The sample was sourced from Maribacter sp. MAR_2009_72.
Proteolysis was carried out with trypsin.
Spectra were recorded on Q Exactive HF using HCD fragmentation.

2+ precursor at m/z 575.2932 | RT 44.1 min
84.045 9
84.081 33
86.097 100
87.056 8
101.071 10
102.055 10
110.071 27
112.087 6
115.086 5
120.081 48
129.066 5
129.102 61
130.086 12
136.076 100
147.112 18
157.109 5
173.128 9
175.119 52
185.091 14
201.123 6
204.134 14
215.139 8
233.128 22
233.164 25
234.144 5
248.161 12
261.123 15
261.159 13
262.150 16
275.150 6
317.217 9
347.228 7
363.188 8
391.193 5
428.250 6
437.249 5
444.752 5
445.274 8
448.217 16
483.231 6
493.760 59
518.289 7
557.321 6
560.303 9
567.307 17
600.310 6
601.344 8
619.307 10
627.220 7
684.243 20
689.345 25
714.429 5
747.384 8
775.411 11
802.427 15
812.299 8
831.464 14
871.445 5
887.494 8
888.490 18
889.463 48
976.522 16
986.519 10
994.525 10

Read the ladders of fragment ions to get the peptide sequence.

A precursor at m/z 575.2932 with charge 2+ means a neutral mass of 1148.572 Da.

y series, C-terminal end first, starting from the mass of water plus a proton (19.018):
y1 147.112: +128.094 = K
y2 204.134: +57.022 = G
y3 317.217: +113.083 = L/I
y4 445.274: +128.057 = Q
y5 560.303: +115.029 = D
y6 689.345: +129.042 = E
y7 802.427: +113.082 = L/I
y8 889.463: +87.036 = S
y9 986.519: +97.056 = P
Intact peptide (MH+) less the final y ion: 163.06 = Y

Sequence matched: YPSIEDQLGK (theoretical mass 1148.571 Da). Telling L from I takes more than these masses.

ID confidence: 99%
Assignments: 147.112 is y1 | 204.134 is y2 | 317.217 is y3 | 445.274 is y4 | 560.303 is y5 | 689.345 is y6 | 802.427 is y7 | 889.463 is y8 | 986.519 is y9 | 493.760 is y9^2 | 261.123 is b2 | 129.102 is y1-H2O | 130.086 is y1-NH3 | 428.250 is y4-NH3 | 871.445 is y8-H2O | 233.128 is a2 | 173.128 is internal SI-CO | 185.091 is internal PS | 201.123 is internal SI | 84.045 is E-H2O immonium | 84.081 is K-NH3 immonium | 86.097 is L/I immonium | 101.071 is Q immonium | 102.055 is E immonium | 136.076 is Y immonium